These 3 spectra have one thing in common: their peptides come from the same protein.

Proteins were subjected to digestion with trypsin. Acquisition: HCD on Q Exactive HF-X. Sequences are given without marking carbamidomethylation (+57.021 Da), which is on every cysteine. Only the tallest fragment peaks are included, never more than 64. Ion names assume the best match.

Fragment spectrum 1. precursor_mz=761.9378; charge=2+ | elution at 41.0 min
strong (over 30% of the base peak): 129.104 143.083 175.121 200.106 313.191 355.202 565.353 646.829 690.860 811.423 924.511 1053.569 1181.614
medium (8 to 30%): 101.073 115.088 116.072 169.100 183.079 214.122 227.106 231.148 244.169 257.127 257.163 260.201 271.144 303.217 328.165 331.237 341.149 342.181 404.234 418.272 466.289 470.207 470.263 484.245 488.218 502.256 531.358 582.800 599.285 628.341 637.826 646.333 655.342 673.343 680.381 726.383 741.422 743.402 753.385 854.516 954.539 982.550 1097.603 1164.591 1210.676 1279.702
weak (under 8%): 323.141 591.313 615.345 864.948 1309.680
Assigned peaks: y1+ (116.072), y2+ (244.169), y4+ (470.263), y10+ (1097.603), y11+ (1210.676), b2+ (200.106), b3+ (313.191), b9+ (954.539), b12+ (1279.702), y3-H2O+ (355.202), b2-NH3+ (183.079), imm. Q (101.073)
Assignment: AQIIDGKVEVPEKP (0.99)
Apparently also in the isolation window: AAAQQELMDVYKR (2+, m/z 761.90): b2+ (143.083), y1+ (175.121), b3+ (214.122), y2+ (303.217), b4+ (342.181), y4+ (565.353), b6+ (599.285), y5+ (680.381), y6+ (811.423), y7+ (924.511), y9+ (1181.614), y10+ (1309.680)

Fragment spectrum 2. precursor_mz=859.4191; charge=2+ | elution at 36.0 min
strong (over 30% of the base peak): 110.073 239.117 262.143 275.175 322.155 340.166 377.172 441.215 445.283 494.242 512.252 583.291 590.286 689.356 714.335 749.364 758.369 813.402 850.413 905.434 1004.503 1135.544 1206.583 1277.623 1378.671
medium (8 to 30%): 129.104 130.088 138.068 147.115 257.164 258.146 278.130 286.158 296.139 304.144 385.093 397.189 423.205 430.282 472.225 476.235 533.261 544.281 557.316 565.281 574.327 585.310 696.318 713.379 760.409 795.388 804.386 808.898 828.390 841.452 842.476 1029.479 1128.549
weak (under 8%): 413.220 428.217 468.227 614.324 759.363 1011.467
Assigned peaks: y1+ (147.115), y2+ (262.143), y3+ (377.172), y5+ (533.261), y6+ (590.286), y7+ (689.356), y8+ (804.386), y9+ (905.434), y10+ (1004.503), y11+ (1135.544), y12+ (1206.583), y13+ (1277.623), y14+ (1378.671), y15++ (758.369), y16++ (808.898), b3+ (340.166), b4+ (441.215), b5+ (512.252), b6+ (583.291), b7+ (714.335), b8+ (813.402), b10+ (1029.479), b11+ (1128.549), y1-H2O+ (129.104), y1-NH3+ (130.088), y15-H2O++ (749.364), b3-H2O+ (322.155), b4-H2O+ (423.205), b5-H2O+ (494.242), b6-H2O+ (565.281), b7-H2O+ (696.318), b8-H2O+ (795.388), b10-H2O+ (1011.467), a4+ (413.220), prec-H2O++ (850.413), internal TH (239.117), imm. H (110.073)
Assignment: TTHTAAMVTDVGGVDDK (0.99)

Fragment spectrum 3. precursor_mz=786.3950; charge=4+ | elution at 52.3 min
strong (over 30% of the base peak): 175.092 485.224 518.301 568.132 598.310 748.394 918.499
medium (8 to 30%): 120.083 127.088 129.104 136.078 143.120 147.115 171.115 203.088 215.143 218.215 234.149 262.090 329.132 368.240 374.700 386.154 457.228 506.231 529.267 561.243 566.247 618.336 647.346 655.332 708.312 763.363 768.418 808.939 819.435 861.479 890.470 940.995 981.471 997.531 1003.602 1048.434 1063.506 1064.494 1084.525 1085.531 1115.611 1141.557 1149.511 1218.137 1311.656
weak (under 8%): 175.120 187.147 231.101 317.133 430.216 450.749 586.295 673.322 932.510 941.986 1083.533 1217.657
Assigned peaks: y1+ (147.115), y2+ (234.149), y5+ (518.301), y6+ (647.346), y7+ (748.394), y7++ (374.700), y8+ (861.479), y9+ (918.499), y16++ (808.939), y17++ (890.470), y18++ (940.995), y19++ (997.531), y24++ (1218.137), b2+ (203.088), b5+ (561.243), b6+ (708.312), b11+ (1149.511), b20++ (1063.506), b22++ (1141.557), y1-H2O+ (129.104), y9-H2O++ (450.749), b11-H2O++ (566.247), b13-H2O++ (673.322), a2+ (175.092), internal GL-CO (143.120), internal GL (171.115), internal TL-CO (187.147), internal TL (215.143), internal ET (231.101), internal DDKF (506.231), imm. F (120.083), imm. Y (136.078)
Assignment: AMDDKFPGGETLTYGLKEDGVGITEGNLSK (0.99)

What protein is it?
BMP family protein (RAK27_06530, A0AAW9JUP6, Carnobacterium maltaromaticum).

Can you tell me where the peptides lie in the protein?
TTHTAAMVTDVGGVDDK (40-56), AMDDKFPGGETLTYGLKEDGVGITEGNLSK (297-326), AQIIDGKVEVPEKP (337-350).

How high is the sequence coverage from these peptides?
61 of 350 residues covered (17%).